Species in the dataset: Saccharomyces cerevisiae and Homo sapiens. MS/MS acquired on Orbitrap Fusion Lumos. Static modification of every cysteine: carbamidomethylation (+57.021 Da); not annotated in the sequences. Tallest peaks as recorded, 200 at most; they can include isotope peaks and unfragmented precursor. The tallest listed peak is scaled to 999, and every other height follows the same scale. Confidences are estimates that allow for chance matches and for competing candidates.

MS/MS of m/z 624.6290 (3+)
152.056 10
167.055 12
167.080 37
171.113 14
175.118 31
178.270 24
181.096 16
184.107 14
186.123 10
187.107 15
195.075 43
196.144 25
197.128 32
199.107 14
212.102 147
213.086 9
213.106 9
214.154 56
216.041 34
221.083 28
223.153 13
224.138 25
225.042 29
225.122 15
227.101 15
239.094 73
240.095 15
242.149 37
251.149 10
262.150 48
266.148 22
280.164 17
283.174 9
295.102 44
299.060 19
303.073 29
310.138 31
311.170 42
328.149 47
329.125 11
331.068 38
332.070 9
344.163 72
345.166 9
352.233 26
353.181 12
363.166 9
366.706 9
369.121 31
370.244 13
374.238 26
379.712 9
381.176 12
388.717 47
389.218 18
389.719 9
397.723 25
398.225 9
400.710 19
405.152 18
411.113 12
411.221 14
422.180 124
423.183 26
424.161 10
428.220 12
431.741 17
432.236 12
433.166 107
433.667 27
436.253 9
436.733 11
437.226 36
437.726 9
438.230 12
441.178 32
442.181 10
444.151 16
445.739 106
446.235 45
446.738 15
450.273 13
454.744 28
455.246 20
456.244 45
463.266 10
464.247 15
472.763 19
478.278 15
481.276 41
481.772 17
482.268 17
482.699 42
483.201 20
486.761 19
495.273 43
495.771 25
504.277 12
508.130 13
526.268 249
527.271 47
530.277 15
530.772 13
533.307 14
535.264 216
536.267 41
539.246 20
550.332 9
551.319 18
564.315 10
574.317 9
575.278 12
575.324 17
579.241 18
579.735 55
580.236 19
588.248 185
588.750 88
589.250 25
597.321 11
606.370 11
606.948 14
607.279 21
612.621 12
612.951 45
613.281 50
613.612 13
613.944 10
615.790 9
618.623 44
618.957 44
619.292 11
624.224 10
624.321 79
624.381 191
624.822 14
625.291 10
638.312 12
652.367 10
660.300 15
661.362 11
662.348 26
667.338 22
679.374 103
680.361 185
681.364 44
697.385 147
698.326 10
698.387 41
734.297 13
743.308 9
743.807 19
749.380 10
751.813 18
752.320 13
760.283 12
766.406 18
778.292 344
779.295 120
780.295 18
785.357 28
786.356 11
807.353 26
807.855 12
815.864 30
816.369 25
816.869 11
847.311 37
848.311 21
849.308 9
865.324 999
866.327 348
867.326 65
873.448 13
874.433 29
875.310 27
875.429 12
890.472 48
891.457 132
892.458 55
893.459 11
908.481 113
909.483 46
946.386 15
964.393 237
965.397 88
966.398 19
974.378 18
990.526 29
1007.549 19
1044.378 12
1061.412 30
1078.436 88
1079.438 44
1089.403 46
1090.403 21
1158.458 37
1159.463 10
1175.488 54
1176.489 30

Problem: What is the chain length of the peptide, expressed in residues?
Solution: 15 amino acid residues.

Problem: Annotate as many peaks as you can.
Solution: y1 +R (175.118), y2 +S (262.150), y3 +C (422.180), y4 +I (535.264), y5 +Y(+79.97) (778.292), y6 +S (865.324), y6^2 (433.166), y7 +V (964.393), y7^2 (482.699), y8 +N (1078.436), y9 +P (1175.488), y9^2 (588.248), y12^2 +PTE (751.813), y13^2 +K (815.864), b2 +QL (242.149), b3 +K (370.244), b6 +PTE (697.385), b7^2 +P (397.723), b8 +N (908.481), b8^2 (454.744), b9 +V (1007.549), b9^2 (504.277), y3-NH3 (405.152), y5-H2O (760.283), y6-H2O (847.311), y6-H2O^2 (424.161), y7-H2O (946.386), y8-NH3 (1061.412), y9-NH3 (1158.458), y9-H2O^2 (579.241), y9-NH3^2 (579.735), y12-NH3^2 (743.308), y13-NH3^2 (807.353), b2-H2O (224.138), b2-NH3 (225.122), b3-H2O (352.233), b4-NH3 (450.273), b5-H2O (550.332), b5-NH3 (551.319), b6-H2O (679.374), b6-NH3 (680.361), b7-H2O^2 (388.717), b8-H2O (890.472), b8-NH3 (891.457), b8-H2O^2 (445.739), b9-NH3 (990.526), b9-H2O^2 (495.273), b11-H2O^2 (660.300), a2 (214.154), precursor-H2O^3 (618.623), int(PT-CO) (171.113), int(PT-H2O) (181.096), int(PN-CO) (184.107), int(VS) (187.107), int(PT) (199.107), int(PN) (212.102), int(EP) (227.101), int(SY(+79.97)-CO) (303.073), int(PTE-H2O) (310.138), int(PNV) (311.170), int(PTE) (328.149), int(SY(+79.97)) (331.068), int(SY(+79.97)I) (444.151), int(KPTE) (456.244), int(PTEPN) (539.246), int(PTEPNV) (638.312), Imm-Y(ph) (216.041), int(PN) iso1 (213.106), int(SY(+79.97)) iso1 (332.070), b7-H2O^2 iso1 (389.218), b7-H2O^2 iso2 (389.719), b7^2 iso1 (398.225), y3 iso1 (423.183), y6^2 iso1 (433.667), b8-H2O^2 iso1 (446.235), b8-H2O^2 iso2 (446.738), b8^2 iso1 (455.246), y7^2 iso1 (483.201), b9-H2O^2 iso1 (495.771), y4 iso1 (536.267), y9-NH3^2 iso1 (580.236), y9^2 iso1 (588.750), y9^2 iso2 (589.250), precursor-H2O^3 iso1 (618.957), precursor-H2O^3 iso2 (619.292), b6-NH3 iso1 (681.364), b6 iso1 (698.387), y12^2 iso1 (752.320), y5 iso1 (779.295), y5 iso2 (780.295), y13-NH3^2 iso1 (807.855), y13^2 iso1 (816.369), y13^2 iso2 (816.869), y6-H2O iso1 (848.311), y6-H2O iso2 (849.308), y6 iso1 (866.327), y6 iso2 (867.326), b8-NH3 iso1 (892.458), b8-NH3 iso2 (893.459), b8 iso1 (909.483), y7 iso1 (965.397), y7 iso2 (966.398), y8 iso1 (1079.438), y9-NH3 iso1 (1159.463), y9 iso1 (1176.489)

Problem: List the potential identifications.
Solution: QLKPTEPNVSY(+79.97)ICSR
Probability: 99%

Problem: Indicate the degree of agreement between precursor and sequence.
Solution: The computed m/z is 624.6289; the error is therefore +0.2 ppm.

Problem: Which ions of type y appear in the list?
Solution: y1, y2, y3, y4, y5, y6, y7, y8, y9, y12 and y13.

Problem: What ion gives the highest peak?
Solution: The peak at m/z 865.324 is assigned to y6, which represents the last 6 residues (SYICSR), charge 1+.

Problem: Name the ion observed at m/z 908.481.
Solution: Ion b8 is the peak at m/z 908.481: the first 8 residues (QLKPTEPN), charge 1+.